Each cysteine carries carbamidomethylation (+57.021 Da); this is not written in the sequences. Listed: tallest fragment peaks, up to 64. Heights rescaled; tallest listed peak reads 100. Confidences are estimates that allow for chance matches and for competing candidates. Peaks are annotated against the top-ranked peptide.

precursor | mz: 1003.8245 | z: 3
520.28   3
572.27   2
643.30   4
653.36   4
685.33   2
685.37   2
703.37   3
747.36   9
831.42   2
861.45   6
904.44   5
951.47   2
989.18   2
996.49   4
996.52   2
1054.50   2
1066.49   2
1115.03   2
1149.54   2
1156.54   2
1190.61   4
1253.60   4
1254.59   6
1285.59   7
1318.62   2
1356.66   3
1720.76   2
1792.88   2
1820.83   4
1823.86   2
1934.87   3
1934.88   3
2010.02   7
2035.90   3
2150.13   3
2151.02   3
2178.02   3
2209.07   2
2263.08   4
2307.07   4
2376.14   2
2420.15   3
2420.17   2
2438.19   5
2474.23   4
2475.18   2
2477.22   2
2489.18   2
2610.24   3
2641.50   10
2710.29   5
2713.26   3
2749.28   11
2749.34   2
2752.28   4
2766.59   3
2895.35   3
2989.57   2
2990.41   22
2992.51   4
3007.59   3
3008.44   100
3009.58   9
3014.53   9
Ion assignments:
520.28	y4
861.45	y7 +INN
1190.61	y10 +DTL
2178.02	y18
2307.07	y19 +E
2420.15	y20 +I
2749.28	y23 +NQS
703.37	b6
1720.76	b14
1934.87	b16 +VD
2035.90	b17 +T
2376.14	b20 +LIN
2489.18	y21-H2O
685.37	b6-H2O
1066.49	b18-NH3²⁺
1285.59	b22-NH3²⁺
Best candidate: IFNQSIEDYHMLDNVDTLINNPFEK 0.90
Modifications: none | Elemental formula: C134H201N33O44S | Error: +9.7 ppm | Source protein: DUF4254 domain-containing protein (D1631_00950, A0A3M7TEH5) | Measured neutral mass: 3008.452 Da

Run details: Origin (species): Chryseobacterium nematophagum. The protein sample was treated with trypsin for digestion. Instrument of acquisition: timsTOF HT.